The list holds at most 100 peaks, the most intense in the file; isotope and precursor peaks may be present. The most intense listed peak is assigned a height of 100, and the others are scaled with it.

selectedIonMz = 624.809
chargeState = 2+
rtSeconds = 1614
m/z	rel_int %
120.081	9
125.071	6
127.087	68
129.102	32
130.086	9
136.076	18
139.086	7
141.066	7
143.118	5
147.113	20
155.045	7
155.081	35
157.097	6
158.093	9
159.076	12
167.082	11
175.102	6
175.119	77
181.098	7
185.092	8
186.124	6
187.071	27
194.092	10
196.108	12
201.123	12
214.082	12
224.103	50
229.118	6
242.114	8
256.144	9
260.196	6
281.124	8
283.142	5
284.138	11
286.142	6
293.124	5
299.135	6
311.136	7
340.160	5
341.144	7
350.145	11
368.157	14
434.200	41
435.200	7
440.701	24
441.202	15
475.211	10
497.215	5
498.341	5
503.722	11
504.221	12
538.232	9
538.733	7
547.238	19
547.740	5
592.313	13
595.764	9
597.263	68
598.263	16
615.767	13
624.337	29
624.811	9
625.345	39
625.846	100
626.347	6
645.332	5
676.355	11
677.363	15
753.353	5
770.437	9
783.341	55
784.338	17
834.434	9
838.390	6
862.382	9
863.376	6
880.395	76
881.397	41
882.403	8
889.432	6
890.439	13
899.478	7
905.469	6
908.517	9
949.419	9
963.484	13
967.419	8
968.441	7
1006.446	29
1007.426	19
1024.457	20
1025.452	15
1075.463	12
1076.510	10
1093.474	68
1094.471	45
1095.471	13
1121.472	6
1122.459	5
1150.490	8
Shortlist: {"GEVEAEM[+15.9949]AGVLK": "very likely"}
Modified residues: oxidation on M7 | Chemical formula: C52H89N13O20S | Monoisotopic mass: 1247.6068 Da | Order taken from the database: G1-E2, A5-V10
Fragment matches: 147.11 -> y1, 260.20 -> y2, 834.43 -> y8, 963.48 -> y9, 187.07 -> b2, 286.14 -> b3, 129.10 -> y1-H2O, 130.09 -> y1-NH3, 770.44 -> y8-CH4SO, 899.48 -> y9-CH4SO, 159.08 -> a2, 624.81 -> prec++

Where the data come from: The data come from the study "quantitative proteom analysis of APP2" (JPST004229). The sample analysed here came from Arabidopsis thaliana. Digest: trypsin. The fragmentation method was HCD, and the measurements were made on Orbitrap Exploris 480.